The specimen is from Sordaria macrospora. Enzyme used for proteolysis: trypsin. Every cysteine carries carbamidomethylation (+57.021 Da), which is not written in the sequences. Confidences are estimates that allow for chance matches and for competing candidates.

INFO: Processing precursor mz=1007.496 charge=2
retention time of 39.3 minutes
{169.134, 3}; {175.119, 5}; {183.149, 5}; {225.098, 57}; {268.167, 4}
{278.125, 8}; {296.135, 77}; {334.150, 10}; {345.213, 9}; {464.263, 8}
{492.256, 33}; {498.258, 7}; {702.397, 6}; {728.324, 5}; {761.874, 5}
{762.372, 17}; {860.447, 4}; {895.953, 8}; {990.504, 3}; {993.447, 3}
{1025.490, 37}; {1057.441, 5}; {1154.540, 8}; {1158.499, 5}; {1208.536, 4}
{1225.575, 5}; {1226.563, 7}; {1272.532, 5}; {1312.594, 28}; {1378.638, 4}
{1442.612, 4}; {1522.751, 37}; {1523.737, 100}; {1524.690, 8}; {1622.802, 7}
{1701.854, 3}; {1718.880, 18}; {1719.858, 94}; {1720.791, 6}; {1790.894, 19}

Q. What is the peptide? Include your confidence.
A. SHAPVPISAEPTVTYSSDR
Assignment confidence: 99%
Lower-ranked matches: none in contention

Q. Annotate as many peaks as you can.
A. 175.119 (y1), 225.098 (b2), 268.167 (APV internal), 278.125 (b3-18), 296.135 (b3), 464.263 (a5), 492.256 (b5), 498.258 (PISAE internal), 702.397 (b7), 728.324 (y6), 761.874 (y14(2+)), 860.447 (b9), 1025.490 (y9), 1154.540 (y10), 1208.536 (y11-17), 1225.575 (y11), 1312.594 (y12), 1522.751 (y14), 1701.854 (y16-17), 1718.880 (y16)

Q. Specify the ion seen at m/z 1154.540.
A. Peak at m/z 1154.540, assigned y10: the last 10 residues (EPTVTYSSDR), charge 1+.